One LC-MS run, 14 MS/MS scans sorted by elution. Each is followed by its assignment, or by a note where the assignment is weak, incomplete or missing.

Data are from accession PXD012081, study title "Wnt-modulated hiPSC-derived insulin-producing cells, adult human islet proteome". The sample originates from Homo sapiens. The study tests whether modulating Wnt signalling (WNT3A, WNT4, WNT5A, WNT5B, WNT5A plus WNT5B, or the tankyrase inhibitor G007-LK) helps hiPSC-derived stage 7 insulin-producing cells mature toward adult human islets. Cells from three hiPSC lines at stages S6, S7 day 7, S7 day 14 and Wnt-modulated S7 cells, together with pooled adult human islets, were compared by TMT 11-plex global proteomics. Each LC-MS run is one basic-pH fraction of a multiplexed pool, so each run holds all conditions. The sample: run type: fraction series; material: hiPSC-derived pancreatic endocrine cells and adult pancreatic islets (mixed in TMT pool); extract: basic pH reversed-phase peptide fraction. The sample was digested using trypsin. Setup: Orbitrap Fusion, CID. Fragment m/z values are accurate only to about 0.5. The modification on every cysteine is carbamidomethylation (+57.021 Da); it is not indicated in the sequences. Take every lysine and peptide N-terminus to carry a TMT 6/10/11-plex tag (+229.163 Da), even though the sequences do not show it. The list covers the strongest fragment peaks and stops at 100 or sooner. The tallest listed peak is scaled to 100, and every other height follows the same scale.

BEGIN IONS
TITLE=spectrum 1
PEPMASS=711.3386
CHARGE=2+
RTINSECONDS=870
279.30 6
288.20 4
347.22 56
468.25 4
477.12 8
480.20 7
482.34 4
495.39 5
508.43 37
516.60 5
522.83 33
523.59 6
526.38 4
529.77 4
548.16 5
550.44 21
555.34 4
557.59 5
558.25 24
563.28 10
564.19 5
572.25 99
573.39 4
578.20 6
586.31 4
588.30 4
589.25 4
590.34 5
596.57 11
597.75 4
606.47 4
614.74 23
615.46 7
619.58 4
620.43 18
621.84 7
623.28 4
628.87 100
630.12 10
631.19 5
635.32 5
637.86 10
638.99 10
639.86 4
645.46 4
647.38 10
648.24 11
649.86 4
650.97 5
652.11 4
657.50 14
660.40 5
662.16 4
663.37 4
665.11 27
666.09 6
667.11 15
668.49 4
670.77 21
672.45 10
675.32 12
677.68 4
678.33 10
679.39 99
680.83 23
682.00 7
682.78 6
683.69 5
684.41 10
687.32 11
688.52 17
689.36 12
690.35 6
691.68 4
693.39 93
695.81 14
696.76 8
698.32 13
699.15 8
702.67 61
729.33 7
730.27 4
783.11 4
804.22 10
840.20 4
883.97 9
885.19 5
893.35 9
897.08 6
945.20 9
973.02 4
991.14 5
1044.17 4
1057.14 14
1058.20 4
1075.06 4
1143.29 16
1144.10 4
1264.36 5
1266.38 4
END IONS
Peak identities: -
ID: no peptide assigned

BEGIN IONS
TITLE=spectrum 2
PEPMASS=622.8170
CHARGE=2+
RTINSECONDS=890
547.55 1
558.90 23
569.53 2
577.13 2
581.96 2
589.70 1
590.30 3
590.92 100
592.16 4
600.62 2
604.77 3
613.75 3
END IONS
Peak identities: -
ID: unidentified

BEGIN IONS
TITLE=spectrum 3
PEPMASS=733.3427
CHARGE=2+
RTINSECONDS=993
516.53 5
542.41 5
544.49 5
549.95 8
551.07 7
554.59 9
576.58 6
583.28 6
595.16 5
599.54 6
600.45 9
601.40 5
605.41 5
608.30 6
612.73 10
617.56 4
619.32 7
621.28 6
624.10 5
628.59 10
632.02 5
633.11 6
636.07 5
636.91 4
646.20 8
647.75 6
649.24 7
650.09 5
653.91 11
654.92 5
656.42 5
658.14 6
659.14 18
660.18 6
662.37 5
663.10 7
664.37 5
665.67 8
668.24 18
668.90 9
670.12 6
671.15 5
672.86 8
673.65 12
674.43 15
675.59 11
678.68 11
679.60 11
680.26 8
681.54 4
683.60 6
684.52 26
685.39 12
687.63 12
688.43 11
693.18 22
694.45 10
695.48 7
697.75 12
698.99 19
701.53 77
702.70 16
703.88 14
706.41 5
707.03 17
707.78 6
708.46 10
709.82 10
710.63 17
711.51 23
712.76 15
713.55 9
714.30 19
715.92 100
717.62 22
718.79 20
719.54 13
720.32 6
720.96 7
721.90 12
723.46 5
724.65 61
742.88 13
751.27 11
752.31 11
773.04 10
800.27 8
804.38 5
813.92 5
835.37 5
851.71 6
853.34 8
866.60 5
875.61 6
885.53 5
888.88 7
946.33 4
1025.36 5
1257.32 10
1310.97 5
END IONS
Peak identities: -
ID: unassigned

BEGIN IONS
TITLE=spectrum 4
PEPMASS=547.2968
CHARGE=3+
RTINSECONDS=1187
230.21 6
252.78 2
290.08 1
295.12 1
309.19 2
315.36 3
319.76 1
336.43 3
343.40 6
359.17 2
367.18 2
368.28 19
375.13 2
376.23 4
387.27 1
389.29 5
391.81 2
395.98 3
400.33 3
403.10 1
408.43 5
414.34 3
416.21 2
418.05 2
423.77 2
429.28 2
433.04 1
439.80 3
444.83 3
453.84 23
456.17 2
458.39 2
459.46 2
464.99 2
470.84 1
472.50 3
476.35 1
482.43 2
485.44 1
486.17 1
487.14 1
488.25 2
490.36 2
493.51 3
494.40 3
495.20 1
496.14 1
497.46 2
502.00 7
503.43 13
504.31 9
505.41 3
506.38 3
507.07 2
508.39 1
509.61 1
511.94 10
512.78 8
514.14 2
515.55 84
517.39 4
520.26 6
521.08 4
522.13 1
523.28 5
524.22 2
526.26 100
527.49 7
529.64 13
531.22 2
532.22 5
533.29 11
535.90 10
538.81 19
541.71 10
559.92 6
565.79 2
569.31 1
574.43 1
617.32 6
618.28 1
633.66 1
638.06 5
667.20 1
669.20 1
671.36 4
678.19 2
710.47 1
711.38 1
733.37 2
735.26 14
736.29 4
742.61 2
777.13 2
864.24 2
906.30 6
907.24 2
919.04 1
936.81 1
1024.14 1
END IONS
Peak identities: b4++ at 368.28; y1 at 376.23; b7++ at 511.94; precursor-H2O+++ at 541.71; b4 at 735.26; b4 isotope at 736.29
ID: MWSTATDLEK
Estimated confidence: moderate

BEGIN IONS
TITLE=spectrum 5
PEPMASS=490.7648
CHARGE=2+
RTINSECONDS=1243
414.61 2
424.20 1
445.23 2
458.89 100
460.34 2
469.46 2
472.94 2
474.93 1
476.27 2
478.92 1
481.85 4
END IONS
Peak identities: -
ID: no reliable match

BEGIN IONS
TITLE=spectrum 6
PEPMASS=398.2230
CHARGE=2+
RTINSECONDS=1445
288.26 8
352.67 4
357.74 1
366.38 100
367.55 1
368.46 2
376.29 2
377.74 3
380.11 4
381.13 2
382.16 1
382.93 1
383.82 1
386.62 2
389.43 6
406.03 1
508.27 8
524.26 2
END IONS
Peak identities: -
ID: not identified

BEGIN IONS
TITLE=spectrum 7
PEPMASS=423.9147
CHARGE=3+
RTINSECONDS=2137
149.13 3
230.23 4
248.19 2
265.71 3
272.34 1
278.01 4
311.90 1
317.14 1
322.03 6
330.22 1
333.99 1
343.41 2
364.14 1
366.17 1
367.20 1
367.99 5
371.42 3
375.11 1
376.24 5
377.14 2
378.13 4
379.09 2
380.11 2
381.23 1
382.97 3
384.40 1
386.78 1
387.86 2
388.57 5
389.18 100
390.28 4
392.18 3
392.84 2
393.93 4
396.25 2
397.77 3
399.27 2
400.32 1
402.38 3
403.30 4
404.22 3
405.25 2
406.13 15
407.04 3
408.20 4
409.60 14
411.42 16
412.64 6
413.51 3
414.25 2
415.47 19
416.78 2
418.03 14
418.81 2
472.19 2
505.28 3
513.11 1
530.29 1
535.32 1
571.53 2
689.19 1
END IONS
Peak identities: -
ID: none found

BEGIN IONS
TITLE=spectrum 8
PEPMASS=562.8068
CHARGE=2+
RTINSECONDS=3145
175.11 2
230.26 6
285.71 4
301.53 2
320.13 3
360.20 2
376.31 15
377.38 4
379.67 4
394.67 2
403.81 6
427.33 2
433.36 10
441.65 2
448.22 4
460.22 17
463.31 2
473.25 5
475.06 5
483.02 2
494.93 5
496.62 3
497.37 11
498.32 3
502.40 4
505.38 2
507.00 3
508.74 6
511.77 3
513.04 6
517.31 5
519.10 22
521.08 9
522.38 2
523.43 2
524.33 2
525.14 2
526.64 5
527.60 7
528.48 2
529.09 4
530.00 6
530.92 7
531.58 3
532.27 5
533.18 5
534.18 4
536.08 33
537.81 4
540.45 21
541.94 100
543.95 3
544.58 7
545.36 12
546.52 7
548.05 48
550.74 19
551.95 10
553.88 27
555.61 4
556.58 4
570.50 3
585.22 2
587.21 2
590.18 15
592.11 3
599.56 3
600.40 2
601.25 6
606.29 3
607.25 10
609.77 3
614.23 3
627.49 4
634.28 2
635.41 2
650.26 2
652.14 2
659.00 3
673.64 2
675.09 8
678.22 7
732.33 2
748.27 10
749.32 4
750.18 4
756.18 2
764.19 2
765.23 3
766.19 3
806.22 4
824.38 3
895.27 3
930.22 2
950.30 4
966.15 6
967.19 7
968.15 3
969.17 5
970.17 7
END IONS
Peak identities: -
ID: unknown

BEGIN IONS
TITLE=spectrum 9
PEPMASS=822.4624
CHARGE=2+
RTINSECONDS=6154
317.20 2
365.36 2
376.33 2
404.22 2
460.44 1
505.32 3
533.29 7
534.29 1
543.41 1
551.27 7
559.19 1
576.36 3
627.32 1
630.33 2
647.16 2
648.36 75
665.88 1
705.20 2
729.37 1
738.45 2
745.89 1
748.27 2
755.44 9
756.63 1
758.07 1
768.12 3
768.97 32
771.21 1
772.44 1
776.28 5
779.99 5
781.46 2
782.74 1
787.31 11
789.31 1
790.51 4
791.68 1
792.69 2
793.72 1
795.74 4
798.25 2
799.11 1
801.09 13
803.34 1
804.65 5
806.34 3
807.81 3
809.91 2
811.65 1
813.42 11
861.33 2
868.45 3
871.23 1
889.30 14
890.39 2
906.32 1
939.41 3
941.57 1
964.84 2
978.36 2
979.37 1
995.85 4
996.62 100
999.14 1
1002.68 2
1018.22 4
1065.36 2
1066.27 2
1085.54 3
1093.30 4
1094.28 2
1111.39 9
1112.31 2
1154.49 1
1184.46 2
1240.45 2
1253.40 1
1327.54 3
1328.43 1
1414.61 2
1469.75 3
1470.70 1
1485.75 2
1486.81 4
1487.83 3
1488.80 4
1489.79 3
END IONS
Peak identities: -
ID: no peptide assigned

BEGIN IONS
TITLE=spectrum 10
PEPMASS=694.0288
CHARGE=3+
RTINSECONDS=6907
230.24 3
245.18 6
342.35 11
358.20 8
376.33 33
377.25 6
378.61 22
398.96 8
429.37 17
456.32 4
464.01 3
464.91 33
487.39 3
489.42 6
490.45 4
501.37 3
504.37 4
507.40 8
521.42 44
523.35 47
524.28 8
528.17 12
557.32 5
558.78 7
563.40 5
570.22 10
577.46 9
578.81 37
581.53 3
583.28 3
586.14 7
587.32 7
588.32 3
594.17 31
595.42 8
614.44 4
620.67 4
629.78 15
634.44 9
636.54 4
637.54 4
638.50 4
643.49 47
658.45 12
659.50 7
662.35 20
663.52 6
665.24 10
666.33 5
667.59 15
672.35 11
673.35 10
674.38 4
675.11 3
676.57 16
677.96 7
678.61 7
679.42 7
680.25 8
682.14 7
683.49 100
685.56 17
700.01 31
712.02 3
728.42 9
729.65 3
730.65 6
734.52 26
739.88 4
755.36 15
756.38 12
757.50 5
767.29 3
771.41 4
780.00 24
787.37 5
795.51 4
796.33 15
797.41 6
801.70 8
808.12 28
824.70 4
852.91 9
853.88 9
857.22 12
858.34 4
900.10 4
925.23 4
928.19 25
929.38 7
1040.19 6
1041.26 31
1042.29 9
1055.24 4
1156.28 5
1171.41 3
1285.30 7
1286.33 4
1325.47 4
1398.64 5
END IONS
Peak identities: -
ID: no reliable match

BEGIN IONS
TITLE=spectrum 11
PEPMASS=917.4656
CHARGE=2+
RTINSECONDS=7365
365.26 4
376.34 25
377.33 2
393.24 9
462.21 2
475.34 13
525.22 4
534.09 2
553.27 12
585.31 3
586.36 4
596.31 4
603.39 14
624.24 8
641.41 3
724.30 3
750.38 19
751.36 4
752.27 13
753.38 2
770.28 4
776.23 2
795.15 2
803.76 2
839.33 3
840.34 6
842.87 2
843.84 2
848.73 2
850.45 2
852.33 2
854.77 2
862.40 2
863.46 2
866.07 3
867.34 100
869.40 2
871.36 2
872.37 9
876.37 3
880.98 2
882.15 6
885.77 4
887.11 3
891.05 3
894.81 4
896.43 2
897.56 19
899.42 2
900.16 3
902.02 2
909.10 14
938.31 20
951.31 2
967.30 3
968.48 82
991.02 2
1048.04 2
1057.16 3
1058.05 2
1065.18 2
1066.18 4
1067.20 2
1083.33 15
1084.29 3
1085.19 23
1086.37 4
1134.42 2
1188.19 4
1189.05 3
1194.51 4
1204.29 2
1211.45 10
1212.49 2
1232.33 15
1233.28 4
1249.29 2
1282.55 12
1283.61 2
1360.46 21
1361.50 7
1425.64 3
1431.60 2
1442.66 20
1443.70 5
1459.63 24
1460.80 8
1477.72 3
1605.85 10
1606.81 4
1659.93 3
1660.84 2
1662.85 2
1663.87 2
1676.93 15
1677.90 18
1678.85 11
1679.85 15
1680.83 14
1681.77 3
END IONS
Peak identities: -
ID: no confident match

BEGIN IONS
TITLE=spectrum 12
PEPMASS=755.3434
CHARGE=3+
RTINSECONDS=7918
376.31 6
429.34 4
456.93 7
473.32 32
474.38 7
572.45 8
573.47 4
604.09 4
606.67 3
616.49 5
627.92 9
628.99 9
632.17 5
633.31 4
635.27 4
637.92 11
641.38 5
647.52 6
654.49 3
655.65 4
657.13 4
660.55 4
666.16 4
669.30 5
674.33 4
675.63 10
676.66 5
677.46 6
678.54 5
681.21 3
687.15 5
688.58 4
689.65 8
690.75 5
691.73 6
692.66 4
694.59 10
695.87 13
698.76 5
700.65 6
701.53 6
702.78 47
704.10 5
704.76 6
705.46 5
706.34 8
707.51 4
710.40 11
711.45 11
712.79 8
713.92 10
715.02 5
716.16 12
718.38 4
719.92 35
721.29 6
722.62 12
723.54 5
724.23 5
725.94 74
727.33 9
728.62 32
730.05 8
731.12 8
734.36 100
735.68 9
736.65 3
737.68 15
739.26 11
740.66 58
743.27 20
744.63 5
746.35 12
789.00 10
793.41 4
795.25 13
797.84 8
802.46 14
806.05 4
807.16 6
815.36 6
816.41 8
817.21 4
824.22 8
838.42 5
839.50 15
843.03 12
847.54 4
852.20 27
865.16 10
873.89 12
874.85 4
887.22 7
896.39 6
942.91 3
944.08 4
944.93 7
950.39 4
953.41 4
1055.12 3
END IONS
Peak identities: -
ID: unknown

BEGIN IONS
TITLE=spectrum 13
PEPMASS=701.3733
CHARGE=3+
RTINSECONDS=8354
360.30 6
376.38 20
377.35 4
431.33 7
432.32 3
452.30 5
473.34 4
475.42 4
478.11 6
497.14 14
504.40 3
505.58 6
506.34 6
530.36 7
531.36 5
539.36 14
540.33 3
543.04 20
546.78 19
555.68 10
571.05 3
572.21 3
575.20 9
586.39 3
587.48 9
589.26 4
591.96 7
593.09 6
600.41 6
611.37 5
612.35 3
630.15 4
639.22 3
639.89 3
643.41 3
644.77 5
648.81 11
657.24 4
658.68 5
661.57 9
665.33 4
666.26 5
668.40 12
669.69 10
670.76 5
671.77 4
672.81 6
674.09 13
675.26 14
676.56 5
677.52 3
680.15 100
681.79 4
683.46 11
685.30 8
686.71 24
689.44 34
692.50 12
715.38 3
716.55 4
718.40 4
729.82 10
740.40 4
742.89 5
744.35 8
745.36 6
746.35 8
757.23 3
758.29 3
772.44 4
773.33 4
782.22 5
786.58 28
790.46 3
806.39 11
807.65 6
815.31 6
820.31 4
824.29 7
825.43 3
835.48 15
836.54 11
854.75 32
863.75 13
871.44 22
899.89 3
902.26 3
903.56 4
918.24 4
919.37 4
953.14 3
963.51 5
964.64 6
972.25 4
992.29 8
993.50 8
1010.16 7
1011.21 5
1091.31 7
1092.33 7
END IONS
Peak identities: y1 at 376.38; y1 isotope at 377.35; b3 at 530.36; b9++ at 546.78; b4 at 587.48; y9++ at 686.71; y4 at 716.55; y10++ at 729.82; y5 at 863.75; b8 at 963.51
ID: NVSGGSMTEM(+15.99)FVQLK
Estimated confidence: weak

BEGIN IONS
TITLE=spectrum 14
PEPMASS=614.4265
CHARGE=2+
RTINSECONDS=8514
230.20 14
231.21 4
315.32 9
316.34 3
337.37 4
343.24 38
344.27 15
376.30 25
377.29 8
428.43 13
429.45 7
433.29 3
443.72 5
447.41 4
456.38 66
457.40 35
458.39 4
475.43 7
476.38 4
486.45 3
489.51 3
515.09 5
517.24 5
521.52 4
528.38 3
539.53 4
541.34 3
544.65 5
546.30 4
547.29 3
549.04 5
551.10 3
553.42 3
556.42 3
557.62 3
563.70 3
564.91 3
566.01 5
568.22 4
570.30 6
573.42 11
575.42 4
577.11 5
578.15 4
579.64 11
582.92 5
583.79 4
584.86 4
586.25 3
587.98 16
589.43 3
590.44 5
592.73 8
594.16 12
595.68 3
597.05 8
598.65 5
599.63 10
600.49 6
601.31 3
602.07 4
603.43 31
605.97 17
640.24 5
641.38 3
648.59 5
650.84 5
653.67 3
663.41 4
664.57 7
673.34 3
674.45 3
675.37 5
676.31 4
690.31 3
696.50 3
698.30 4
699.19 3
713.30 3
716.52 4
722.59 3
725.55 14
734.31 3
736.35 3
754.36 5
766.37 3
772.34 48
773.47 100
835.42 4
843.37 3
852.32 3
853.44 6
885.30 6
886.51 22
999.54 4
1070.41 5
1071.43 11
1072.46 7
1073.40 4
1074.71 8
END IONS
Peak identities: a1 at 315.32; b1 at 343.24; y1 at 376.30; y1 isotope at 377.29; a2 at 428.43; b2 at 456.38; y2 at 475.43; b3 at 553.42; y4 at 675.37; a5 at 725.55; y5 at 772.34
ID: LIPSLVK
Estimated confidence: moderate